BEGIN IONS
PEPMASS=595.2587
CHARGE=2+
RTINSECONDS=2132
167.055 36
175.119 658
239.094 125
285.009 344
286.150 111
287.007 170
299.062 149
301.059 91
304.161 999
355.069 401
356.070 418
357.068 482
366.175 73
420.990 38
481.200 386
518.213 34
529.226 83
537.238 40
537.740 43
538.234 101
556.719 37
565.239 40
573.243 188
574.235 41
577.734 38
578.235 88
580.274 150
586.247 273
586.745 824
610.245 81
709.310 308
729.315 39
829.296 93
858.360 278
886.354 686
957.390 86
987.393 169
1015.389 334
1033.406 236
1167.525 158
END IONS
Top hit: NTKDEFEER with a sodium ion in place of a proton (+21.982 Da) (unlocalised) - highly likely
Neutral mass: 1188.503 Da
What each peak is: y(1) 175.119; y(2)-H2O 286.150; y(2) 304.161; b(4) 481.200; y(8)-H2O²⁺ 529.226; y(8)²⁺ 538.234; y(4) 580.274; precursor-H2O²⁺ 586.247; precursor-NH3²⁺ 586.745; b(5) 610.245; y(5) 709.310; y(6)-NH3 829.296; a(7) 858.360; b(7) 886.354; y(7)-NH3 957.390; b(8) 1015.389

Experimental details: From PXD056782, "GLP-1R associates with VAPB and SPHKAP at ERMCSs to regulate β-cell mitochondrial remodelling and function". Sample from Rattus norvegicus. The sample: material: beta cell line (insulinoma cells); extract: anti-FLAG co-immunoprecipitate, on-bead tryptic digest. enzyme=trypsin. The mass spectrometer used was Q Exactive, with HCD as the fragmentation method.